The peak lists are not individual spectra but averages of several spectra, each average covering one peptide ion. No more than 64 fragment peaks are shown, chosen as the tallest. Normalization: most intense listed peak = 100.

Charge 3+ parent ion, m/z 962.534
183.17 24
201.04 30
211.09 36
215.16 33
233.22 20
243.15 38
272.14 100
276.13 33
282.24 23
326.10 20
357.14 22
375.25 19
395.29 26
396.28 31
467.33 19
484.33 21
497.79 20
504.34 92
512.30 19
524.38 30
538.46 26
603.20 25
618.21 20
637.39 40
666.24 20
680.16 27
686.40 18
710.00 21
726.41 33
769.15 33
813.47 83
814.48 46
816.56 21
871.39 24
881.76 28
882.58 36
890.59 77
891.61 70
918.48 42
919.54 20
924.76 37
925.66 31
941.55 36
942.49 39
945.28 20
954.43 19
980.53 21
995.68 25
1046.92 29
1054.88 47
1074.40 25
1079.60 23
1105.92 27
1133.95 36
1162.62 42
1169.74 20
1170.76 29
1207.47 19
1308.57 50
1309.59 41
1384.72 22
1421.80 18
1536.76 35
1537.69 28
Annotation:
y2 +EK 276.13
y3 +V 375.25
y4 +E 504.34
y7 +PLV 813.47
y8 +Q 941.55
y10 +DI 1169.74
y12 +SQ 1384.72
y16(2+) 890.59
y18(2+) +PI 995.68
b2 +EL 243.15
b5 +PLA 524.38
b6 +I 637.39
y3-H2O 357.14
a2 215.16
y7 13C 814.48
Suggested sequence: ELPLAIASTPIPLGQSQDIQPLVEVEK
P(correct): 99%
Modifications: none | Molecular formula: C130H217N31O42 | Calculated monoisotopic mass: 2884.5797 Da | Matched intensity: 30% | Backbone bonds with an ion: 12 of 26

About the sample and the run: Species of origin: Escherichia coli. The fragments were produced by HCD. Low-resolution MS/MS; allow 0.5 m/z on fragment masses.